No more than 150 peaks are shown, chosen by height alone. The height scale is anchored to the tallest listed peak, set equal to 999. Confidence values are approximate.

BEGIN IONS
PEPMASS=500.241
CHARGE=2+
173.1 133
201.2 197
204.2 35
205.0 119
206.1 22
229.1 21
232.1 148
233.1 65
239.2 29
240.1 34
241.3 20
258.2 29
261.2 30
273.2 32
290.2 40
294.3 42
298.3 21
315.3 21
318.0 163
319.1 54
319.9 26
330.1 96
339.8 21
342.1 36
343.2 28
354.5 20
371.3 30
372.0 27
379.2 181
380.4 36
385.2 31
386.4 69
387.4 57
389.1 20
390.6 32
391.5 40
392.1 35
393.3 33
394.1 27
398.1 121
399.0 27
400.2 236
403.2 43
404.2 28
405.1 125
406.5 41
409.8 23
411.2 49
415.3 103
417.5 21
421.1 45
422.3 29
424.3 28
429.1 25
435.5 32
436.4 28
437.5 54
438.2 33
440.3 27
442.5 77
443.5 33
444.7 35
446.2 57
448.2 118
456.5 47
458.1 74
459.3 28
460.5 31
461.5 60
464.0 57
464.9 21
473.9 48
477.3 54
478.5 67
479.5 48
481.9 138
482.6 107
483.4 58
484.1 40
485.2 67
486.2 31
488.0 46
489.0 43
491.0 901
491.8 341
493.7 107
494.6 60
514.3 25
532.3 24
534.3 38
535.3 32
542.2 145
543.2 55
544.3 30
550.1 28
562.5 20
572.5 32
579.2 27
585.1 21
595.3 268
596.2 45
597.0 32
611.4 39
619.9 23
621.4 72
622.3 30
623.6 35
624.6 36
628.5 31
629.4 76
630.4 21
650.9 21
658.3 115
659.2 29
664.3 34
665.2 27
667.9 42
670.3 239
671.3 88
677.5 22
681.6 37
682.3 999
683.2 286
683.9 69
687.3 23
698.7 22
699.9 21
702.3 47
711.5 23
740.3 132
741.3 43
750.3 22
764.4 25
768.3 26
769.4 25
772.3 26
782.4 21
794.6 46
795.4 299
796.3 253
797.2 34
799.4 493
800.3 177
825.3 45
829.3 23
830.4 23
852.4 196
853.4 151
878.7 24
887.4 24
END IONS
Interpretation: FGISFEDGK
Estimated confidence: 99%
Modified residues: none | Formula: C46H66N10O15 | Theoretical neutral mass: 998.4709 Da | Explained intensity: 34% | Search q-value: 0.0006 | Observed mass: 998.467 Da | Stretches of unproven order: E6-D7
Assigned peaks:
y(2): 204.2
b(2): 205.0
a(3): 290.2
b(3): 318.0
y(7)(2+): 398.1
b(4): 405.1
y(4): 448.2
p-18(2+): 491.0
b(5)-18: 534.3
y(5): 595.3
y(5) isotope: 596.2
y(6): 682.3
y(6) isotope: 683.2
y(7): 795.4
y(8): 852.4
b(8): 853.4

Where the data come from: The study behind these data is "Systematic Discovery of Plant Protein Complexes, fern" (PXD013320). The sample analysed here came from Ceratopteris richardii. Sample conditions: run type: fraction series; material: frond extract; extract: native extract, size exclusion chromatography. Digest: trypsin. Acquired on Orbitrap Fusion. Low-resolution MS/MS; allow 0.5 m/z on fragment masses.